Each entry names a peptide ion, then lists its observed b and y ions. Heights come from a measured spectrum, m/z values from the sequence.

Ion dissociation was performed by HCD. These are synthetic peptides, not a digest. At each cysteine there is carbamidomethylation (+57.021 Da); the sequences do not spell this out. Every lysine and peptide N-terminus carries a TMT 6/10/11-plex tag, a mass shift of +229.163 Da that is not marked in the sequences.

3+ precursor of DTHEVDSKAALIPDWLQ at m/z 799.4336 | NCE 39
[147.076,43] y1
[260.160,15] y2
[292.156,6] b3++
[345.197,17] b1
[356.677,16] b4++
[406.211,4] b5++
[446.240,11] y3
[463.724,4] b6++
[507.241,2] b7++
[583.304,11] b3
[658.320,5] y5
[685.869,19] b8++
[712.346,14] b4
[721.388,42] b9++
[756.907,100] b10++
[811.415,5] b5
[813.449,71] b11++
[869.991,27] b12++
[926.442,17] b6
[976.030,19] y15++
[1013.474,2] b7
[1370.732,1] b8
[1441.769,1] b9
[1512.806,1] b10
[1625.890,1] b11

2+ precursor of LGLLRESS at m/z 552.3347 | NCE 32
[106.050,11] y1
[193.082,39] y2
[322.124,5] y3
[343.254,53] b1
[391.776,93] b5++
[400.276,19] b2
[456.297,56] b6++
[478.226,8] y4
[499.813,76] b7++
[513.360,92] b3
[591.310,13] y5
[626.444,69] b4
[704.394,11] y6
[761.415,100] y7

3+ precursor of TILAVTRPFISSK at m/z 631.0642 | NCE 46
[331.218,61] b1
[332.216,7] y4++
[376.276,34] y1
[444.302,62] b2
[454.276,3] y6++
[463.308,28] y2
[492.824,3] b7++
[532.327,5] y7++
[541.350,3] b8++
[550.340,62] y3
[557.386,75] b3
[628.423,100] b4
[663.424,30] y4
[667.903,4] y10++
[724.445,9] y11++
[727.492,37] b5
[780.987,4] y12++
[810.492,17] y5
[828.539,11] b6
[907.545,42] y6
[1334.799,4] y10

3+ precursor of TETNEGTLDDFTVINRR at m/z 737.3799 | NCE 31
[175.119,19] y1
[331.218,7] b1
[379.735,4] y6++
[453.269,100] y7++
[460.260,11] b2
[510.783,67] y8++
[558.347,4] y4
[561.308,7] b3
[568.296,4] y9++
[675.351,19] b4
[703.873,22] y12++
[758.463,4] y6
[768.394,4] y13++
[804.394,22] b5
[861.415,15] b6
[875.940,11] y15++
[905.532,7] y7
[940.460,4] y16++
[962.463,22] b7
[1018.510,19] b16++
[1020.559,7] y8
[1075.547,7] b8
[1190.574,30] b9
[1305.601,37] b10